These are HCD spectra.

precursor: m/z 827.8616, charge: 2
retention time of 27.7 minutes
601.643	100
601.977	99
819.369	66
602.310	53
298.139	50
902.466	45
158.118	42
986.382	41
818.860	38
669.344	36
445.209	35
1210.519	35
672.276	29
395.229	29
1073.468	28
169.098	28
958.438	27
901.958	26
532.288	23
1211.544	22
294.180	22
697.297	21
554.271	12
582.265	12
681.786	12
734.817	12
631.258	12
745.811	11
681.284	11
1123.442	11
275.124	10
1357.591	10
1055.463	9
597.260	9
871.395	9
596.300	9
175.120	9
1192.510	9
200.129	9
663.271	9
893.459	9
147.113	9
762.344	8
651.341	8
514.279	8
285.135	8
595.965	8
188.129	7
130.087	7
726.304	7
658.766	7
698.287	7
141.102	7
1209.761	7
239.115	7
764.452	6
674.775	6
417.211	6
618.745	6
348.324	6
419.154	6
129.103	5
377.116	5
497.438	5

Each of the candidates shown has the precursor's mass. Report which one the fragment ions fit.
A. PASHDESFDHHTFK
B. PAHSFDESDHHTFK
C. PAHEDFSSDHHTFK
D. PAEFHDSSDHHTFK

Chosen: D (PAEFHDSSDHHTFK). In terms of matched b and y ions, the counts are 9 for A, 10 for B, 12 for C and 18 for D.

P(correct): 0.99
Fragment matches:
y1-18: 129.103
y1-17: 130.087
a2: 141.102
y1: 147.113
b2: 169.098
internal-HT: 239.115
internal-HH: 275.124
internal-FH: 285.135
y2: 294.180
b3: 298.139
y3: 395.229
a4: 417.211
b4: 445.209
y4-18: 514.279
y4: 532.288
a5: 554.271
b5: 582.265
y10-17^2: 597.260
y5-18: 651.341
y5: 669.344
b12-18^2: 672.276
b12^2: 681.284
b12^2 iso1: 681.786
b6: 697.297
y12-18^2: 734.817
b13-18^2: 745.811
precursor-18^2: 818.860
precursor-17^2: 819.369
y7: 871.395
y8: 958.438
b9: 986.382
y9-18: 1055.463
y9: 1073.468
b10: 1123.442
y10-18: 1192.510
y10: 1210.519
y11: 1357.591